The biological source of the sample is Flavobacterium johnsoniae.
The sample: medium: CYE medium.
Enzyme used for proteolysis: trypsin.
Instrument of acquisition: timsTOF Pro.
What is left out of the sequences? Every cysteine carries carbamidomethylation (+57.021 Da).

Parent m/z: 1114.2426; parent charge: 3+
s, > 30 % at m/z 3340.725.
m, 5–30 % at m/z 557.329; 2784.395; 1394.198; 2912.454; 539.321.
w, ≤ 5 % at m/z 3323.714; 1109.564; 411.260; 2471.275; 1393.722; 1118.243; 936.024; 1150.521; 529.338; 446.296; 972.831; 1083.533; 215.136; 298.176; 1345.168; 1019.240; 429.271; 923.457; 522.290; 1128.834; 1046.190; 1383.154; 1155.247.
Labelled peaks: 2471.275 y22 | 2784.395 y25 +PES | 2912.454 y26 +Q | 215.136 b2 +TL | 429.271 b4 +TL | 557.329 b5 +Q | 298.176 b3-18 | 411.260 b4-18 | 539.321 b5-18 | 529.338 a5 | 3340.725 precursor
Top hit: TLTLQPESATLNSDYPASIQGQQNIEIRPR
Assignment confidence: 60%
Observed mass: 3339.706 Da